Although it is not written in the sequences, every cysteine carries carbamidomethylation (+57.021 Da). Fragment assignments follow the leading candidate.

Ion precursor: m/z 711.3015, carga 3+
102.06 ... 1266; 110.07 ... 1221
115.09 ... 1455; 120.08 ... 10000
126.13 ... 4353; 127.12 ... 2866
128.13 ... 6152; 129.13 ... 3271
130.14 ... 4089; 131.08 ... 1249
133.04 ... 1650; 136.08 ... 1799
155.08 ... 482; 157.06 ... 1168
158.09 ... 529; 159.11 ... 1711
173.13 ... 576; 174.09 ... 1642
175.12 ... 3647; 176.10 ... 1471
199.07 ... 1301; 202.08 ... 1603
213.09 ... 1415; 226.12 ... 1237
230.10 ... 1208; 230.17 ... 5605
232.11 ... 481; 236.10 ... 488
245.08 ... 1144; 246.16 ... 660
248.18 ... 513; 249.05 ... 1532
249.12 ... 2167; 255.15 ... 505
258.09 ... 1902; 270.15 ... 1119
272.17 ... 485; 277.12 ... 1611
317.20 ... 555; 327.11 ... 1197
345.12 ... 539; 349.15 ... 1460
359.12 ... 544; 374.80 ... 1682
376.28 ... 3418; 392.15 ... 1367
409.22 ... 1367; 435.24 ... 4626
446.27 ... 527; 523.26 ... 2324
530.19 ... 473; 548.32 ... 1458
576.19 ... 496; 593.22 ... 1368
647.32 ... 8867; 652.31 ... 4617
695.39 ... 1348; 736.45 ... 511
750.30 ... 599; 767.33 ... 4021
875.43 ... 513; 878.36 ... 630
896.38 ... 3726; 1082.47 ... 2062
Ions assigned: 175.12 -> y1; 246.16 -> y2; 409.22 -> y3; 523.26 -> y4; 652.31 -> y5; 767.33 -> y6; 896.38 -> y7; 1082.47 -> y9; 202.08 -> b2; 349.15 -> b3; 593.22 -> b5; 158.09 -> y1-NH3; 576.19 -> b5-NH3; 174.09 -> a2; 327.11 -> internal PCS-H2O; 345.12 -> internal PCS; 359.12 -> internal N(deam)EN; 392.15 -> internal FED; 102.06 -> immonium E; 120.08 -> immonium F; 133.04 -> immonium C(cam); 136.08 -> immonium Y
Rank 1: NSFEDPCSLSVEN(deam)ENYAR
Conf.: confident
Close rivals: -
Chemical formula: C88H130N24O36S
Precursor mass error: +1.2 ppm
Cleavages seen: 11 of 17
Protein: Mucin-5B (MUC5B, Q9HC84)
Organism: Homo sapiens
Order taken from the database: N1-S2, E4-D5, P6-L9, S10-V11

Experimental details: The sample comes from Homo sapiens. Sample conditions: material: induced sputum supernatant. The digestion used trypsin. MS/MS fragmentation: HCD.